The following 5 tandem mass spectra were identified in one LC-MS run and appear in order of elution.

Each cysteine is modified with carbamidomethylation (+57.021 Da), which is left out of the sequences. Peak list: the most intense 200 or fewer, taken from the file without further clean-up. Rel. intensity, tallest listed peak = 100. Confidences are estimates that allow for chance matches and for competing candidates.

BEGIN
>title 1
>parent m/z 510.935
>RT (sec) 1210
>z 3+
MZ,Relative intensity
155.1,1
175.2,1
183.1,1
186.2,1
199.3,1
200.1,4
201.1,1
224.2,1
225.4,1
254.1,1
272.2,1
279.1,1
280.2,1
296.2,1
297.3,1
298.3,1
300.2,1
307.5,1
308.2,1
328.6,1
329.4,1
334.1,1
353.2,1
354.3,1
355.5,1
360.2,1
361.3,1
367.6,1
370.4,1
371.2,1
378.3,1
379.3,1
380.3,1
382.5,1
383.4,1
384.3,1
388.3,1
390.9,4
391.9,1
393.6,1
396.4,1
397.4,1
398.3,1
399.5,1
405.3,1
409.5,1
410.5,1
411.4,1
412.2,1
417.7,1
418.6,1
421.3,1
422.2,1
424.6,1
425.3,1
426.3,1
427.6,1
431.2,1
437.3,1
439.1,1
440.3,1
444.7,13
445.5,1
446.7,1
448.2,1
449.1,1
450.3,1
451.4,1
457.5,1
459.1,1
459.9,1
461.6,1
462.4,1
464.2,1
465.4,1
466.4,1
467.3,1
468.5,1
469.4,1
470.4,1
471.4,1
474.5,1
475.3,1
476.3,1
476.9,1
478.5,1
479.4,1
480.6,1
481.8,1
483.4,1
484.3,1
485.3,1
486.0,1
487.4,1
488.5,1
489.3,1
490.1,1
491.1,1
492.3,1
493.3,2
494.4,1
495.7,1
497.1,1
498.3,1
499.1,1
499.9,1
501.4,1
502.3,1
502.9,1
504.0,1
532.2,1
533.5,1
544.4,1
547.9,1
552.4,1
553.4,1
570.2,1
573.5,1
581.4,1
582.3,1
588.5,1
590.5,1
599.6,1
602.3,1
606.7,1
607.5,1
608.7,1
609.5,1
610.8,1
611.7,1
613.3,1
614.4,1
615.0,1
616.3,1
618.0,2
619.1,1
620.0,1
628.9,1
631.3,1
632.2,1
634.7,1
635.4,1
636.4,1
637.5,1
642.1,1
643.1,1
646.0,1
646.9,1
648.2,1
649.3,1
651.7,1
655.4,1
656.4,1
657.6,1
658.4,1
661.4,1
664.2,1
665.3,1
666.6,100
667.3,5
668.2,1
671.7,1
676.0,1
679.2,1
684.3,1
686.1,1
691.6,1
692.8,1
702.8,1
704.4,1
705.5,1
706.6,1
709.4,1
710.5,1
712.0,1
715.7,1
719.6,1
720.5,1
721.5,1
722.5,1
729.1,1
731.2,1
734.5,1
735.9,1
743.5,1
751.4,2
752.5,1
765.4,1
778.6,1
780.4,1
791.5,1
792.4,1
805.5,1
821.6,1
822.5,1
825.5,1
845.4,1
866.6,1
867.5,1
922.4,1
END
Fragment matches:
200.1: b(2)+
390.9: y(6)++
444.7: y(11)+++
618.0: y(10)++
666.6: y(11)++
Best hit: AKPPLEDAKDQYR (90%)
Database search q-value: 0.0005

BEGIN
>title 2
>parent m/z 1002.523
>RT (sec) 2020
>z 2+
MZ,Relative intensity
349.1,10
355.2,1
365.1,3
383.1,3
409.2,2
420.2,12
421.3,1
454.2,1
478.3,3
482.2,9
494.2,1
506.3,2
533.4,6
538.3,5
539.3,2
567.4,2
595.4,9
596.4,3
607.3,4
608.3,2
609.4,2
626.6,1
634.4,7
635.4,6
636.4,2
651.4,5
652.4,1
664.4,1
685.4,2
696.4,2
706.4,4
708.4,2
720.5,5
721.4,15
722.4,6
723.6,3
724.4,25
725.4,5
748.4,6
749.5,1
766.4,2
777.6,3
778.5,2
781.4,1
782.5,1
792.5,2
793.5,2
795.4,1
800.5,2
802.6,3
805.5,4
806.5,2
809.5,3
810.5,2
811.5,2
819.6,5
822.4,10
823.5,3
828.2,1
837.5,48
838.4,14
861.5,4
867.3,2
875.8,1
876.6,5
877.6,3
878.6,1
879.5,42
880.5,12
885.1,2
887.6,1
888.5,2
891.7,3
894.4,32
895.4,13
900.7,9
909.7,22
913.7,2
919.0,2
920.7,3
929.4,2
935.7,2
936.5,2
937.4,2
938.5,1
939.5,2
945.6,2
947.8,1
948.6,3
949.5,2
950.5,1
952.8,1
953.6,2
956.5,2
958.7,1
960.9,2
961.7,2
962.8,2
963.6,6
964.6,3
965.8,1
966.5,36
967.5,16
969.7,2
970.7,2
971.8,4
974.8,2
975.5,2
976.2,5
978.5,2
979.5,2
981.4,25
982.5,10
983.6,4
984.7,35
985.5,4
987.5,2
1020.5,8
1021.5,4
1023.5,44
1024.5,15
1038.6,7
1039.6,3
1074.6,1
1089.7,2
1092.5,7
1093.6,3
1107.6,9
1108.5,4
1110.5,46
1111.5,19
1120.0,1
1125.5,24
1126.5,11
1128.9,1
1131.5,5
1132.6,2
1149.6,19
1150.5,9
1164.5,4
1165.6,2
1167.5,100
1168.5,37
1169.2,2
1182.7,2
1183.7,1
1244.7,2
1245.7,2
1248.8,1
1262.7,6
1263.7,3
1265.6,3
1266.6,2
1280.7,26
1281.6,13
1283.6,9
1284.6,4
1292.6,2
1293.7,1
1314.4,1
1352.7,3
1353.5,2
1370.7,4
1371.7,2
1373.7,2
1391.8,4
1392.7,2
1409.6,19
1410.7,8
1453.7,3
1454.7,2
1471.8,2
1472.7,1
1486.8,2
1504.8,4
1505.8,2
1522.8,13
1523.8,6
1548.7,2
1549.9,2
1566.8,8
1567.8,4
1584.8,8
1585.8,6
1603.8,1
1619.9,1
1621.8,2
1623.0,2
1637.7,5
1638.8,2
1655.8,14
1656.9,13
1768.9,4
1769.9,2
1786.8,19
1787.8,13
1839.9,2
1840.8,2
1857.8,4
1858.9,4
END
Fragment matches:
349.1: y(3)+
365.1: b(4)-H2O+
383.1: b(4)+
420.2: y(4)+
421.3: y(4)+ iso1
482.2: b(5)+
533.4: y(5)+
595.4: b(6)+
596.4: b(6)+ iso1
634.4: y(6)+
706.4: b(7)-H2O+
721.4: y(7)+
722.4: y(7)+ iso1
724.4: b(7)+
725.4: b(7)+ iso1
805.5: y(8)-NH3+
806.5: y(8)-NH3+ iso1
809.5: a(8)+
822.4: y(8)+
823.5: y(8)+ iso1
837.5: b(8)+
838.4: b(8)+ iso1
876.6: b(9)-H2O+
877.6: b(9)-H2O+ iso1
879.5: y(9)+
880.5: y(9)+ iso1
894.4: b(9)+
895.4: b(9)+ iso1
900.7: y(19)-H2O++
909.7: y(19)++
963.6: b(10)-H2O+
964.6: b(10)-H2O+ iso1
966.5: y(10)+
967.5: y(10)+ iso1
981.4: b(10)+
982.5: b(10)+ iso1
1020.5: b(11)-H2O+
1021.5: b(11)-H2O+ iso1
1023.5: y(11)+
1024.5: y(11)+ iso1
1038.6: b(11)+
1039.6: b(11)+ iso1
1092.5: y(12)-H2O+
1107.6: b(12)-H2O+
1108.5: b(12)-H2O+ iso1
1110.5: y(12)+
1111.5: y(12)+ iso1
1125.5: b(12)+
1126.5: b(12)+ iso1
1149.6: y(13)-H2O+
1164.5: b(13)-H2O+
1165.6: b(13)-H2O+ iso1
1167.5: y(13)+
1168.5: y(13)+ iso1
1182.7: b(13)+
1183.7: b(13)+ iso1
1262.7: y(14)-H2O+
1263.7: y(14)-H2O+ iso1
1265.6: b(14)-H2O+
1266.6: b(14)-H2O+ iso1
1280.7: y(14)+
1281.6: y(14)+ iso1
1283.6: b(14)+
1284.6: b(14)+ iso1
1352.7: b(15)-H2O+
1353.5: b(15)-H2O+ iso1
1370.7: b(15)+
1371.7: b(15)+ iso1
1391.8: y(15)-H2O+
1409.6: y(15)+
1410.7: y(15)+ iso1
1453.7: b(16)-H2O+
1454.7: b(16)-H2O+ iso1
1504.8: y(16)-H2O+
1505.8: y(16)-H2O+ iso1
1522.8: y(16)+
1523.8: y(16)+ iso1
1566.8: b(17)-H2O+
1567.8: b(17)-H2O+ iso1
1584.8: b(17)+
1585.8: b(17)+ iso1
1621.8: y(17)+
1623.0: y(17)+ iso1
1655.8: b(18)+
1656.9: b(18)+ iso1
1768.9: b(19)-H2O+
1769.9: b(19)-H2O+ iso1
1786.8: b(19)+
1787.8: b(19)+ iso1
1839.9: b(20)-H2O+
1840.8: b(20)-H2O+ iso1
1857.8: b(20)+
1858.9: b(20)+ iso1
Best hit: DAPVVLEIGSGSGTSTLAMAK (99%)
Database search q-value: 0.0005
Protein match: tRNA (guanine-N(7)-)-methyltransferase (trmB, P9WFY9)
Residues: 76-96

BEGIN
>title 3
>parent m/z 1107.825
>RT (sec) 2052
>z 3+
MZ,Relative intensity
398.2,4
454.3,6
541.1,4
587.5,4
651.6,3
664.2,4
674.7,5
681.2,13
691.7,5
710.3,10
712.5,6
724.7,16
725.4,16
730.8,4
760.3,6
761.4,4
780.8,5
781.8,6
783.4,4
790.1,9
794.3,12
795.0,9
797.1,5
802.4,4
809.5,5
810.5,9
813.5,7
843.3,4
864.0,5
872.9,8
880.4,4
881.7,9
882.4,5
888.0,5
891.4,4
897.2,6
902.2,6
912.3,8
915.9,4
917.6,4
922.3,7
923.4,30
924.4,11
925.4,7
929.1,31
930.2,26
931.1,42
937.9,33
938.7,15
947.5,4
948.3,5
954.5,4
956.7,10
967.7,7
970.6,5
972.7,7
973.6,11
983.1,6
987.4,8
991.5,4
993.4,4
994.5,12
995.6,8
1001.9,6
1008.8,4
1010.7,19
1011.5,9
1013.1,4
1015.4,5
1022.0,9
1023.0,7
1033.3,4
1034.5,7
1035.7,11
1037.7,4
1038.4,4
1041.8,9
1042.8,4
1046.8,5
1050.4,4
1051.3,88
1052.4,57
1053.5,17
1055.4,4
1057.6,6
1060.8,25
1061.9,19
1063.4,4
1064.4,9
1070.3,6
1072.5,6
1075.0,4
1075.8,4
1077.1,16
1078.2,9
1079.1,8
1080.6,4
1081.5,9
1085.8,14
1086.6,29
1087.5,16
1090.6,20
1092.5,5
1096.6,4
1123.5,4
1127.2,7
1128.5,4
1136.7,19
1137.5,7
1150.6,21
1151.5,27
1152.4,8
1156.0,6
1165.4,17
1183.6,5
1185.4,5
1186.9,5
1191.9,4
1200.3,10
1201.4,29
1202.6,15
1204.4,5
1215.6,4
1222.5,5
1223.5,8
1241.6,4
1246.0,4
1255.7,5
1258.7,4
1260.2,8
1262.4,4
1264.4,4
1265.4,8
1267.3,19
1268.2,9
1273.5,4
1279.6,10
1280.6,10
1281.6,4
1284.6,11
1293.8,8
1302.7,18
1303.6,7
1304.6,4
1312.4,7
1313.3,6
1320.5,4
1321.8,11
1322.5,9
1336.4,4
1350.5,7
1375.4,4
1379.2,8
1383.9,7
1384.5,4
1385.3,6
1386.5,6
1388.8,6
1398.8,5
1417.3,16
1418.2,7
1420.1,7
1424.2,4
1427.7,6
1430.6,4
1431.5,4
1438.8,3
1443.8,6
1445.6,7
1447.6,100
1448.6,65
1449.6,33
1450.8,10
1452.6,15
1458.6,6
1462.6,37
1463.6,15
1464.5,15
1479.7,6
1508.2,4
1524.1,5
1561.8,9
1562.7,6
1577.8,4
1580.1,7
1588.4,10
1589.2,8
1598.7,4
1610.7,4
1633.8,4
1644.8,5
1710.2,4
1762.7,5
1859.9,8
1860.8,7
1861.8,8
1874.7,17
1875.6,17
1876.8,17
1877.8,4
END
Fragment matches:
681.2: y(5)+
794.3: y(6)+
923.4: y(7)+
924.4: y(7)+ iso1
929.1: b(18)-H2O++
937.9: b(18)++
987.4: a(10)+
994.5: y(8)+
995.6: y(8)+ iso1
1010.7: y(18)++
1015.4: b(10)+
1022.0: b(20)++
1051.3: y(9)+
1052.4: y(9)+ iso1
1064.4: y(30)+++
1086.6: b(21)++
1150.6: y(10)+
1200.3: b(24)++
1201.4: b(12)+
1267.3: y(23)++
1279.6: y(11)+
1280.6: y(11)+ iso1
1284.6: b(13)-H2O+
1302.7: b(13)+
1303.6: b(13)+ iso1
1447.6: y(13)+
1448.6: y(13)+ iso1
1452.6: y(27)++
1462.6: b(14)+
1463.6: b(14)+ iso1
1588.4: b(30)++
1859.9: y(17)+
1860.8: y(17)+ iso1
1874.7: b(18)+
1875.6: b(18)+ iso1
Best hit: MTDAAGNKPESVTCPSDLPAEVGAELNCEMK (99%)
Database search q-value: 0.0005

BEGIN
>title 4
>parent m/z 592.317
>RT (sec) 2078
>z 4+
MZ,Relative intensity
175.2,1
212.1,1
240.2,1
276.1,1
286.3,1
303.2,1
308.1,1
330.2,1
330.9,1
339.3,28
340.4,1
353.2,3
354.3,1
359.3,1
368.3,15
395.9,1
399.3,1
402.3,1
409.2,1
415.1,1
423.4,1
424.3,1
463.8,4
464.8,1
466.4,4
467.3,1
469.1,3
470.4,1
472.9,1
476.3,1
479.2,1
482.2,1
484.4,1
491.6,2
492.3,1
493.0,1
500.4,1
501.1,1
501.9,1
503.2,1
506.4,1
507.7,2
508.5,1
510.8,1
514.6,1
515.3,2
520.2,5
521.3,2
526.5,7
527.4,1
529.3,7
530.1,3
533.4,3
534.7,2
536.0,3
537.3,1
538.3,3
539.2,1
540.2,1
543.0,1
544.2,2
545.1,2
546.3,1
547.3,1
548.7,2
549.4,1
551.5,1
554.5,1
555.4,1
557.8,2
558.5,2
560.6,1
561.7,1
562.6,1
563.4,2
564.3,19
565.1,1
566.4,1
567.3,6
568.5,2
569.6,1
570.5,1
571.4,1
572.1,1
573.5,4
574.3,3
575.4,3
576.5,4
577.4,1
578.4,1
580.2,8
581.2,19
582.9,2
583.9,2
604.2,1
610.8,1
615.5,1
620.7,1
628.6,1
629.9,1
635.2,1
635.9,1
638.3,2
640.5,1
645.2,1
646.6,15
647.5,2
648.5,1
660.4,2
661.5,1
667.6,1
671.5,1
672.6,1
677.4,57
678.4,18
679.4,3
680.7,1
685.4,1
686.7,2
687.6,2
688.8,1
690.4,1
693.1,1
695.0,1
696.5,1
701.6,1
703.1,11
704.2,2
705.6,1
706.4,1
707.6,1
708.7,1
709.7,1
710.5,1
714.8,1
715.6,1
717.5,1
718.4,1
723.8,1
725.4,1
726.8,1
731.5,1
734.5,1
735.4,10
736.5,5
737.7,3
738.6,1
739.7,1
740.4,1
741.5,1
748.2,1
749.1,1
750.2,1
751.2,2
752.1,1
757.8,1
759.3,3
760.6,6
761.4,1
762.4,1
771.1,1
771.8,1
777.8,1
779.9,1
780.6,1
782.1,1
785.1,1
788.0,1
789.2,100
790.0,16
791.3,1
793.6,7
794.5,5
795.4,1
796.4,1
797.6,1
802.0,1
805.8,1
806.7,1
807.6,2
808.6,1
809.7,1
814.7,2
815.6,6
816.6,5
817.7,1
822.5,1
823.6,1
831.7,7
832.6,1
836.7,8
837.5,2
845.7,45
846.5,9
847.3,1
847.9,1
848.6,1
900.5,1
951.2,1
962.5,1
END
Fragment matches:
339.3: y(5)++
466.4: y(3)+
467.3: y(3)+ iso1
564.3: b(15)+++
581.2: b(10)-NH3++ or b(10)-H2O++
646.6: b(11)++
677.4: y(5)+
678.4: y(5)+ iso1
703.1: b(12)++
760.6: b(13)++
789.2: b(14)++
845.7: b(15)++
Best hit: HAEEITDRILLLDGLPNYQR (90%)
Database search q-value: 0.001
Protein match: Bacterioferritin BfrA (bfr, P9WPQ9)
Residues: 54-73

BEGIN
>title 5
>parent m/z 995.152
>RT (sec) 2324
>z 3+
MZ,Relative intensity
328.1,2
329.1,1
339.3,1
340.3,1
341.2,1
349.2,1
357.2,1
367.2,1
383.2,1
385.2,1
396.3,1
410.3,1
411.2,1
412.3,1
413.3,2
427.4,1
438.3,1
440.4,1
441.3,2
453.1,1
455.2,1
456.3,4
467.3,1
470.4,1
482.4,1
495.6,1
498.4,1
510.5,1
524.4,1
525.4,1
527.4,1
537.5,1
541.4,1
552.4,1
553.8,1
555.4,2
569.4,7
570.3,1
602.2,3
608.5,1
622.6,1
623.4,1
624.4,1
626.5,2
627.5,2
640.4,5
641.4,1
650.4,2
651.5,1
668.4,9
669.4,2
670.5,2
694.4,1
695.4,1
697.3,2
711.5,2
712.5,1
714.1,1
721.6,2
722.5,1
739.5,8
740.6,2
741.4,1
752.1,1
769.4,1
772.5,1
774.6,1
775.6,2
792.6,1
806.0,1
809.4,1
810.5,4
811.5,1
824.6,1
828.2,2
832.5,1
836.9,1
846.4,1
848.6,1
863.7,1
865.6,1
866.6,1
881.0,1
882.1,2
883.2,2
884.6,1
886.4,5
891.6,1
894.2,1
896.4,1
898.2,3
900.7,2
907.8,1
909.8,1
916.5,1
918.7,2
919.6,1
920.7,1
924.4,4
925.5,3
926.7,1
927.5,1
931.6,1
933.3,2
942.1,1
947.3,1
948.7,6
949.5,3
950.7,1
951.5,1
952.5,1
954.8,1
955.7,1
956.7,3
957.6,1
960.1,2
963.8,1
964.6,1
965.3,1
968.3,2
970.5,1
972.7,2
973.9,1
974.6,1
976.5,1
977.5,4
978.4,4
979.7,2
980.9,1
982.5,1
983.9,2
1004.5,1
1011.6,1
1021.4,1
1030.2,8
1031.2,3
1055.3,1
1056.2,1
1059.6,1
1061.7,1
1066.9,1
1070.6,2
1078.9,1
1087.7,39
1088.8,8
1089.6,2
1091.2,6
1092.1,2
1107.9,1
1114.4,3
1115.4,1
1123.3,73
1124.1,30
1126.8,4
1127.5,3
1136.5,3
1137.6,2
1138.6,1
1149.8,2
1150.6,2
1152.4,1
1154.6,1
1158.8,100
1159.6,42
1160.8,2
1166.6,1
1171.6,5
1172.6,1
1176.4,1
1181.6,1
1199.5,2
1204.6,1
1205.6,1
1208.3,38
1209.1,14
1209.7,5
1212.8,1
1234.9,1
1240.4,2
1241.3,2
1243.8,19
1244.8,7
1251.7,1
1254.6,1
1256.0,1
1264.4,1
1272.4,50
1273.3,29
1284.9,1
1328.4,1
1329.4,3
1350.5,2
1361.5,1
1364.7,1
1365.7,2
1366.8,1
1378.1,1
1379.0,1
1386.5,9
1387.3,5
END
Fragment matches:
569.4: b(6)+
570.3: b(6)+ iso1
668.4: b(7)+
669.4: b(7)+ iso1
739.5: b(8)+
740.6: b(8)+ iso1
898.2: y(16)++
948.7: y(17)++
1030.2: y(18)++
1087.7: y(19)++
1123.3: y(20)++
1136.5: y(10)+
1137.6: y(10)+ iso1
1158.8: y(21)++
1171.6: b(12)-H2O+
1172.6: b(12)-H2O+ iso1
1208.3: y(22)++
1243.8: y(23)++
1272.4: y(24)++
1386.5: y(26)++
Best hit: LVDIGAVAADYTM[Oxidation]VAILDSASNQHYSSR (99%)
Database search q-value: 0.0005

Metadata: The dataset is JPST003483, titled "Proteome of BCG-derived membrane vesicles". The specimen is from Mycobacterium tuberculosis variant bovis BCG. The proteomes of membrane vesicles (extracellular vesicles) from Mycobacterium bovis BCG were compared between two culture conditions: static culture in Sauton's medium, used for vaccine production, and planktonic culture in Mueller-Hinton II broth. Two samples came from each condition. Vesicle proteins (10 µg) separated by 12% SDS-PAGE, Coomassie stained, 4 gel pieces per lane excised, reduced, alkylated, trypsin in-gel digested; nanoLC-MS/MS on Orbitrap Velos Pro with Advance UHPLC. Sample conditions: strain: BCG; material: membrane vesicles; extract: SDS-PAGE in-gel tryptic digest. Peptides were produced with trypsin as the protease. Acquired on LTQ Orbitrap Velos Pro. Low-resolution MS/MS; allow 0.5 m/z on fragment masses.